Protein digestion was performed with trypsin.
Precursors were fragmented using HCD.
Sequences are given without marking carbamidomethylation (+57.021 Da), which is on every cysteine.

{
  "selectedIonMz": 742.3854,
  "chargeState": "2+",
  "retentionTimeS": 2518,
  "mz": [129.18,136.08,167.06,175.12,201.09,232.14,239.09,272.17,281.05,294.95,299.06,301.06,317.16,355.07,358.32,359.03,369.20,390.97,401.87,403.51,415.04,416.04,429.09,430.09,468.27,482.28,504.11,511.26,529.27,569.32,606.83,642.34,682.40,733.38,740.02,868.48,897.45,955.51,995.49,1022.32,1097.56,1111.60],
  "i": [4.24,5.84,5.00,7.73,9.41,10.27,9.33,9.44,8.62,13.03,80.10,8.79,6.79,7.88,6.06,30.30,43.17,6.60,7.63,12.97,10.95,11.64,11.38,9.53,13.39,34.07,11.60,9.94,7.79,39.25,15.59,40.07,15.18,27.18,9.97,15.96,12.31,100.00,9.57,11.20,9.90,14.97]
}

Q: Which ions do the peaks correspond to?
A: 175.12 -> y1 +R | 232.14 -> y2 +G | 369.20 -> y3 +H | 468.27 -> y4 +V | 569.32 -> y5 +T | 682.40 -> y6 +I | 868.48 -> y7 +W | 955.51 -> y8 +S | 1111.60 -> y10 +GV | 606.83 -> y11^2 +T | 642.34 -> y12^2 +A | 201.09 -> b2 +AE | 529.27 -> b6 | 511.26 -> b6-H2O | 897.45 -> b9-H2O | 1097.56 -> b11-H2O | 733.38 -> parent-H2O^2

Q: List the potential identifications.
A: AEATGVSWITVHGR
How sure: almost certain

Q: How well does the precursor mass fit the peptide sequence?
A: The expected m/z is 742.3862, making the error -1.1 ppm.

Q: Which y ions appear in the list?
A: y1, y2, y3, y4, y5, y6, y7, y8, y10, y11 and y12.